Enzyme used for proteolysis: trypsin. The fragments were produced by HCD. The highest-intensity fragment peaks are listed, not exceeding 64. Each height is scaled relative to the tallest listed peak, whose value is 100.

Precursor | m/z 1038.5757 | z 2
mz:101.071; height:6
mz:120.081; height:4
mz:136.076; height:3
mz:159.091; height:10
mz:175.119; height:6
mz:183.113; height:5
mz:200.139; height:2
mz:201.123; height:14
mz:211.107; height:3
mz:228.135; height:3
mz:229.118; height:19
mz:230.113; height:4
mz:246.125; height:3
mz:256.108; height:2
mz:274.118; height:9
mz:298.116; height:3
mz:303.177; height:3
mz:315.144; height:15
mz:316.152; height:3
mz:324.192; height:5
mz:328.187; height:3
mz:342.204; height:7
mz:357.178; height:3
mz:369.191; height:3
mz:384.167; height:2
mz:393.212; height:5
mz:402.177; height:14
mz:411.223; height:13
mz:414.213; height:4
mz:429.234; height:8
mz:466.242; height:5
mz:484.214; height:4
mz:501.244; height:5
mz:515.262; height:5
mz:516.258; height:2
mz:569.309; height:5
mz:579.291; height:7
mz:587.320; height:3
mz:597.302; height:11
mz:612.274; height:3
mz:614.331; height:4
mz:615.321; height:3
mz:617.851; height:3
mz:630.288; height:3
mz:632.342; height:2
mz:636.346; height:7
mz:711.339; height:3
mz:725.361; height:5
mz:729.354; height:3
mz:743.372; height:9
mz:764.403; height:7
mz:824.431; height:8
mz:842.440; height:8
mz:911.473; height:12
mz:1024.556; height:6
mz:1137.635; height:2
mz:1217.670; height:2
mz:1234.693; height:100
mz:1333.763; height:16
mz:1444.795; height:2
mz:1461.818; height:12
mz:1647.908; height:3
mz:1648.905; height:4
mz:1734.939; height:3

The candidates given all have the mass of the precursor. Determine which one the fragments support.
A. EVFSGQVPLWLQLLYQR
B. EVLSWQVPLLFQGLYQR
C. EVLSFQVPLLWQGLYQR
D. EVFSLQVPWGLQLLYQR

Candidate B: EVLSWQVPLLFQGLYQR.

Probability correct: 0.99
Peak identities:
| m/z | ion |
|---|---|
| 101.071 | immonium Q |
| 120.081 | immonium F |
| 136.076 | immonium Y |
| 159.091 | immonium W |
| 175.119 | y1 |
| 200.139 | int(QV-CO) |
| 201.123 | a2 |
| 211.107 | b2-H2O |
| 228.135 | int(QV) |
| 229.118 | b2 |
| 246.125 | int(SW-CO) |
| 256.108 | int(SW-H2O) |
| 274.118 | int(SW) |
| 303.177 | y2 |
| 315.144 | int(WQ) |
| 324.192 | b3-H2O |
| 342.204 | b3 |
| 384.167 | int(SWQ-H2O) |
| 402.177 | int(SWQ) |
| 411.223 | b4-H2O |
| 414.213 | int(WQV) |
| 429.234 | b4 |
| 466.242 | y3 |
| 501.244 | int(SWQV) |
| 515.262 | int(LSWQ) |
| 597.302 | b5-H2O |
| 617.851 | y10++ |
| 636.346 | y5 |
| 725.361 | b6-H2O |
| 743.372 | b6 |
| 764.403 | y6 |
| 824.431 | b7-H2O |
| 842.440 | b7 |
| 911.473 | y7 |
| 1024.556 | y8 |
| 1137.635 | y9 |
| 1217.670 | y10-NH3 |
| 1234.693 | y10 |
| 1333.763 | y11 |
| 1444.795 | y12-NH3 |
| 1461.818 | y12 |
| 1647.908 | y13 |
| 1648.905 | y13 13C |
| 1734.939 | y14 |